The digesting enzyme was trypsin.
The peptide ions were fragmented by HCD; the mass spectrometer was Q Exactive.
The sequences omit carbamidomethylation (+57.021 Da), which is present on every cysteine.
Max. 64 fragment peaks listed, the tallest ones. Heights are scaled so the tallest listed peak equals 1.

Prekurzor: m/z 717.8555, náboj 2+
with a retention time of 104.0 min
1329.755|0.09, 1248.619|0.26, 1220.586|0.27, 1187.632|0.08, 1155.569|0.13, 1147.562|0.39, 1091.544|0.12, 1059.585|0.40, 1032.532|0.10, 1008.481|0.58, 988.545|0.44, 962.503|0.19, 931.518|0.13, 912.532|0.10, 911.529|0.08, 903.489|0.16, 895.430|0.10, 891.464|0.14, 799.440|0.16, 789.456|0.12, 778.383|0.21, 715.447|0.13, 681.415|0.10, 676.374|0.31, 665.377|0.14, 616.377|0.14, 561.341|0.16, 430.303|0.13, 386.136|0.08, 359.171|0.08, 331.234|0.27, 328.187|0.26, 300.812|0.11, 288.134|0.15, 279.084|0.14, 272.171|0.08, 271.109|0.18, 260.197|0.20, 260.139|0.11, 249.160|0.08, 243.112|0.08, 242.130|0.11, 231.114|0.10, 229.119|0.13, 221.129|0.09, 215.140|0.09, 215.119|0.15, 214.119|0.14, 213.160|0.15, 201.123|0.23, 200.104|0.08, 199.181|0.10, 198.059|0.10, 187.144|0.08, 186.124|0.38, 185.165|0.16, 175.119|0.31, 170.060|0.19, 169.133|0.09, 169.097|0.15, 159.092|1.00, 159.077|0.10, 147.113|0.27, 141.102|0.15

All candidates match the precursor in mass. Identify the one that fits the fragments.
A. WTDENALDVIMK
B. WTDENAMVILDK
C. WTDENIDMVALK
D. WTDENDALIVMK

Answer: C

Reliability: probable, 90%
Peaks accounted for: y1+ +K (147.113), y2+ +L (260.197), y3+ +A (331.234), y4+ +V (430.303), y5+ +M (561.341), y6+ +D (676.374), y7+ +I (789.456), y8+ +N (903.489), y9+ +E (1032.532), y10+ +D (1147.562), y11+ +T (1248.619), b2+ +WT (288.134), a2+ (260.139), immonium W (159.092)